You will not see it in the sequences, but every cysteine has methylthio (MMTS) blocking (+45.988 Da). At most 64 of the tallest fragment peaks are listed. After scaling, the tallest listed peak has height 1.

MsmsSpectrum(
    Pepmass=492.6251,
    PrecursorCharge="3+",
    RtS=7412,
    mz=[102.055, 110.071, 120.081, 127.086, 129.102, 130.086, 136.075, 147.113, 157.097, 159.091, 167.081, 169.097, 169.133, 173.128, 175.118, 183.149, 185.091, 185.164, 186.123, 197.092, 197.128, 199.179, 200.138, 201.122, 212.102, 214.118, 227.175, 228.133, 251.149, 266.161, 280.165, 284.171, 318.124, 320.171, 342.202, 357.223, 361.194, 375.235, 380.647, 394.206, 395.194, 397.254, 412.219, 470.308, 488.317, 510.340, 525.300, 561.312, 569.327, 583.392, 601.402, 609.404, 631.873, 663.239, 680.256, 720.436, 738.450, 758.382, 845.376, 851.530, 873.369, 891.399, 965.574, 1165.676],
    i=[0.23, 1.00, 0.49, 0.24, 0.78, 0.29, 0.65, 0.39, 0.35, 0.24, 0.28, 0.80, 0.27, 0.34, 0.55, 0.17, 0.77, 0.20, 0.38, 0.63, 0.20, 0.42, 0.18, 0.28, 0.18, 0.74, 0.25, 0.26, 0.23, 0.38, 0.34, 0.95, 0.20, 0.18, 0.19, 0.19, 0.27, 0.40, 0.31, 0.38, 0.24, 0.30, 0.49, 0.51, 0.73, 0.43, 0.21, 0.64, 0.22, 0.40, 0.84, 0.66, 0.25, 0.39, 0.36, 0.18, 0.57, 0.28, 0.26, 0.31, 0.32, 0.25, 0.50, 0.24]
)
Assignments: {"y1 +K": 147.113, "y2 +H": 284.171, "y3 +I": 397.254, "y4 +L": 510.340, "y5 +V": 609.404, "y6 +E": 738.450, "y7 +I": 851.530, "y8 +N": 965.574, "y10 +SI": 1165.676, "y11(2+) +P": 631.873, "b2 +VN": 214.118, "y1-18": 129.102, "y1-17": 130.086, "y2-18": 266.161, "y6-18": 720.436, "b2-17": 197.092, "a2": 186.123, "internal IEV": 342.202, "internal NPSI": 412.219, "internal PSINI": 525.300, "imm(E)": 102.055, "imm(H)": 110.071}
Best match: VNPSINIEVLIHK [0.99]
PTMs: none
Molecular formula: C67H114N18O19
Error: +1.8 ppm
Cleavages seen: 10 of 12
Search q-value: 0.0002
Species: Saccharomyces cerevisiae
Neutral mass: 1474.853 Da
Residues whose order the peaks leave open: V1-N2, S4-I5

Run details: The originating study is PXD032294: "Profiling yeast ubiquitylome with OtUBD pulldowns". Sample from Saccharomyces cerevisiae. Conditions of this sample: material: whole cell lysate, affinity pulldown eluate; medium: YPD; time: mid-exponential phase. Protein digestion was performed with trypsin. The instrument in this experiment was Q Exactive.